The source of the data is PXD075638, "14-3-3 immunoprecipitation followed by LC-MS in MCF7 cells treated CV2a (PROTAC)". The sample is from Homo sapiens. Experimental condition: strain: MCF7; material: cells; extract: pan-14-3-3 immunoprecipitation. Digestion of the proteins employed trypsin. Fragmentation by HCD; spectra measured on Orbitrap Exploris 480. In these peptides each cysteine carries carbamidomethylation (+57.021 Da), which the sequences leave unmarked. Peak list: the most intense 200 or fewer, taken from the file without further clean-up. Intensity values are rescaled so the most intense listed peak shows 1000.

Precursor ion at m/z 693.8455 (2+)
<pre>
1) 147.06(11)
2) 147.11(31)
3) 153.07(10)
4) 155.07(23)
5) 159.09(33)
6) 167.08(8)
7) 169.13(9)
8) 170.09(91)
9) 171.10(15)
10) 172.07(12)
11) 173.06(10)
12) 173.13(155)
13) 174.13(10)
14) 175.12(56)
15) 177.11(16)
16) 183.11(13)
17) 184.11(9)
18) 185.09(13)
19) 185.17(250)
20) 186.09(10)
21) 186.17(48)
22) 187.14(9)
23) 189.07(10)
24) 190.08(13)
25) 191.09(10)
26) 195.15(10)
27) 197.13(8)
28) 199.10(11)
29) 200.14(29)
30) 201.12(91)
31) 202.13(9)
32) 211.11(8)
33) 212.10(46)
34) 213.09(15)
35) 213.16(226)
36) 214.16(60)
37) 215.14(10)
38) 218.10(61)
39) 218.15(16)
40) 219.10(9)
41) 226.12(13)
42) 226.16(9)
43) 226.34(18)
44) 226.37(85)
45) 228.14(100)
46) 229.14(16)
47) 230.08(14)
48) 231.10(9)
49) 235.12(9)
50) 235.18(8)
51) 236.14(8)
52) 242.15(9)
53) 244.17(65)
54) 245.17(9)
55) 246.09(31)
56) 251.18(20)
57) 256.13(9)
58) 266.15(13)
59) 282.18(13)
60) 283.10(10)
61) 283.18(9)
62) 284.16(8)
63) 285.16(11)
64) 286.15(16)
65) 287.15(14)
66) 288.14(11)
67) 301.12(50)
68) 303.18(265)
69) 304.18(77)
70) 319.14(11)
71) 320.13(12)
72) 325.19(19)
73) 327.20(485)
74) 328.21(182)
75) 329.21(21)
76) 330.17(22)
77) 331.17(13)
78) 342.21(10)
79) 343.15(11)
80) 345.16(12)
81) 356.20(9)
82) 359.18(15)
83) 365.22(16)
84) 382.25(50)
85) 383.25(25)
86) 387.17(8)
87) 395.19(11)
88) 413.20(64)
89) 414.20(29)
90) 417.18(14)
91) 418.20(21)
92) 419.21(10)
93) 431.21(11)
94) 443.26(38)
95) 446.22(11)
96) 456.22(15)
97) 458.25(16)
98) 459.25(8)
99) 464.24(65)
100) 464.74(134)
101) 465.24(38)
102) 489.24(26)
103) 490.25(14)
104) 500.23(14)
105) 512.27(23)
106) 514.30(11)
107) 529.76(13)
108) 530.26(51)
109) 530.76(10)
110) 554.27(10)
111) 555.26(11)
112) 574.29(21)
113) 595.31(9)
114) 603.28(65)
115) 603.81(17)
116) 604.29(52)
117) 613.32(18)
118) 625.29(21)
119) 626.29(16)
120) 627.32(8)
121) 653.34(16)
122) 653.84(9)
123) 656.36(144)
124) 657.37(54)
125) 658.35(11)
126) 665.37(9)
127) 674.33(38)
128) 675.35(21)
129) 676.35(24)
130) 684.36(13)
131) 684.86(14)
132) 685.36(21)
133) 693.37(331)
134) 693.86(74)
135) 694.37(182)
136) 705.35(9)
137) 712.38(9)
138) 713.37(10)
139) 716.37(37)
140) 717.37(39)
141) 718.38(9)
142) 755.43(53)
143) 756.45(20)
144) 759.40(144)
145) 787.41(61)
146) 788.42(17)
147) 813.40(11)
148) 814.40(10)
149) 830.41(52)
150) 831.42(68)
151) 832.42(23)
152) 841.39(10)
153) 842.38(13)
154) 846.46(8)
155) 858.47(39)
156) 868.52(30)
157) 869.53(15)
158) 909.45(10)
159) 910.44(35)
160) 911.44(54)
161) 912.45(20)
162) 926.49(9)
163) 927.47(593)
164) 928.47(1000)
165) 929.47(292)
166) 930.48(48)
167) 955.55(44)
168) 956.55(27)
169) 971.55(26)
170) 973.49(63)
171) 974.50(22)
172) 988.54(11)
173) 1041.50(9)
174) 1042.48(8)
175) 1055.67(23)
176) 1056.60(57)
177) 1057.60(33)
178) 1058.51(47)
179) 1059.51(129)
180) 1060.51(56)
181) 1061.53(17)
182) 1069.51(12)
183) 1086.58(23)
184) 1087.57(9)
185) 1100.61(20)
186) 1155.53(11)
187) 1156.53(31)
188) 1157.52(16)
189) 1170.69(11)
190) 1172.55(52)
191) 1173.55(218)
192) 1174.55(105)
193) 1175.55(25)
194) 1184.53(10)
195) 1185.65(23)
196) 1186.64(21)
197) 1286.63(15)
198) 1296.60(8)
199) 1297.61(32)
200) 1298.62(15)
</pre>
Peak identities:
* 147.11 = y1 +K
* 218.15 = y2 +A
* 443.26 = y4 +PQ
* 514.30 = y5 +A
* 674.33 = y6 +C
* 787.41 = y7 +L
* 973.49 = y8 +W
* 1086.58 = y9 +L
* 173.06 = b2 +DG
* 301.12 = b3 +Q
* 200.14 = y2-H2O
* 201.12 = y2-NH3
* 283.10 = b3-H2O
* 159.09 = imm(W)
* 202.13 = y2-NH3 M+1
* 788.42 = y7 M+1
* 974.50 = y8 M+1
Best hit: DGQLWLCAPQAK
Confidence in the match: probable
Next best: nothing close
Chemical formula: C61H95N17O18S | Monoisotopic mass: 1385.6762 Da | Explained intensity: 6% | Cleavages seen: 9 of 11 | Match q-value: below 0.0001 | Precursor neutral mass: 1385.676 Da | Stretches of unproven order: D1-G2, P9-Q10